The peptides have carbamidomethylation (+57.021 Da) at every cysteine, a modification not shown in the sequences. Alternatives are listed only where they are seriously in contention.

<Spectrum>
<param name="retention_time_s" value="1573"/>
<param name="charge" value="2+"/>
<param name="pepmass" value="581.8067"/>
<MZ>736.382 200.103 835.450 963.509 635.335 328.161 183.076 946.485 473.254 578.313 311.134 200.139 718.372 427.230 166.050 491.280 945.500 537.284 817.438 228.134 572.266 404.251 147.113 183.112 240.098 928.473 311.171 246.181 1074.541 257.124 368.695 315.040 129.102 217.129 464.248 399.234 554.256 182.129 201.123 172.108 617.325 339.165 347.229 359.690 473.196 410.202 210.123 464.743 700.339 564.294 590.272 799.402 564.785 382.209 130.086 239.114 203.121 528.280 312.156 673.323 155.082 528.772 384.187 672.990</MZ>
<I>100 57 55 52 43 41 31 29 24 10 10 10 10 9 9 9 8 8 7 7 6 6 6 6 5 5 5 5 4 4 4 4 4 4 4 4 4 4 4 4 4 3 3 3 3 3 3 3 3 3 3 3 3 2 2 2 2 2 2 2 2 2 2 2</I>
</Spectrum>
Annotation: [(736.382, "y8"), (200.103, "b2"), (835.450, "y9"), (963.509, "y10"), (635.335, "y7"), (328.161, "b3"), (183.076, "b2-NH3"), (946.485, "y10-NH3"), (473.254, "y10-H2O++"), (578.313, "y6"), (311.134, "b3-NH3"), (200.139, "QV-CO internal"), (718.372, "y8-H2O"), (427.230, "b4"), (491.280, "y5"), (945.500, "y10-H2O"), (537.284, "y11-H2O++"), (817.438, "y9-H2O"), (228.134, "QV internal"), (404.251, "y4"), (147.113, "y1"), (183.112, "VT-H2O internal"), (246.181, "y2"), (1074.541, "y11-NH3"), (257.124, "QQ internal"), (368.695, "y8++"), (129.102, "y1-H2O"), (399.234, "a4"), (201.123, "VT internal"), (172.108, "a2"), (617.325, "y7-H2O"), (347.229, "y3"), (359.690, "y8-H2O++"), (410.202, "b4-NH3"), (130.086, "y1-NH3"), (528.280, "b5")]
Candidates, best first: {"AQQVTGSSGTVK": 0.99}
Modified residues: none; Elemental formula: C47H83N15O19; Calculated mass: 1161.5990 Da; Precursor error: -0.1 ppm; Explained intensity: 86%; Bond coverage: 10 of 11; Protein: DNA repair protein RAD51 homolog 4 (RAD51D, O75771); Organism: Homo sapiens; Precursor neutral mass: 1161.599 Da; Order not shown by the fragments: A1-Q2

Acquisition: The sample originates from Homo sapiens. Fragmentation type: HCD.